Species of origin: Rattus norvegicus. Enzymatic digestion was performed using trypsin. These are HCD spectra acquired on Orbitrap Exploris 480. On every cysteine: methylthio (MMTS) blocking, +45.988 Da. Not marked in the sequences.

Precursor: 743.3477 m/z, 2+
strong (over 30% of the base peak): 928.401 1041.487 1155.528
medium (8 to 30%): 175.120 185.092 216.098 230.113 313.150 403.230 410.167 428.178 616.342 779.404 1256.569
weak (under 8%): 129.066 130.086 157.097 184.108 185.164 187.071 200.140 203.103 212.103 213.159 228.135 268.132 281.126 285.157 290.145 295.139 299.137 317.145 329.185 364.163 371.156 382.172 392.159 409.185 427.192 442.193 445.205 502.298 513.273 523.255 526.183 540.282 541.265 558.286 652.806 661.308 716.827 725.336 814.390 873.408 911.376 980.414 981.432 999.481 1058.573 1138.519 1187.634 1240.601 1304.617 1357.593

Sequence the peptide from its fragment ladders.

The precursor at m/z 743.3477, charge 2+, has a neutral mass of 1484.681 Da.

Starting from water plus a proton (19.018), the y series reads from the C-terminus:
y1 175.120: +156.102 = R
y2 290.145: +115.025 = D
y3 403.230: +113.085 = L/I
y4 502.298: +99.068 = V
y5 616.342: +114.044 = N
y6 779.404: +163.062 = Y
y7 928.401: +148.997 = C(+45.99)
y8 1041.487: +113.086 = L/I
y9 1155.528: +114.041 = N
y10 1256.569: +101.041 = T
Delta mass, final y ion to intact peptide (MH+): 229.12 = tentatively Q + T, order unknown

Start at 1.007 (a proton) and follow the b series from the N-terminus:
b 129.066: +128.059 = tentatively Q, or A + G, order unknown
b 230.113: +101.047 = T
b 445.205: +215.092 = tentatively N + T, or Q + S, order unknown
b 558.286: +113.081 = L/I

What the steps support is [128.059 Da]TTNLCYNVLDR; they leave the rest open. L is written for L/I.

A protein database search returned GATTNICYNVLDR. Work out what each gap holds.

- GA: calculated 128.059, observed 128.059
Calculated mass 1484.675 Da; observed 1484.681 Da.

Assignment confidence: 99%
Fragment annotation:
928.40	y7
1041.49	y8
1155.53	y9
779.40	y6
175.12	y1
313.15	b4-18
616.34	y5
1256.57	y10
185.09	int TT-18
403.23	y3
428.18	b5-17
230.11	b3
216.10	int TN
185.16	int VL-28
290.15	y2
213.16	int VL
212.10	b3-18
541.27	b6-17
558.29	b6
427.19	b5-18
502.30	y4
317.15	int TTN
299.14	int TTN-18
129.07	b2
540.28	b6-18
200.14	int NI-28
203.10	int TT
228.14	int NI
445.21	b5
911.38	y7-17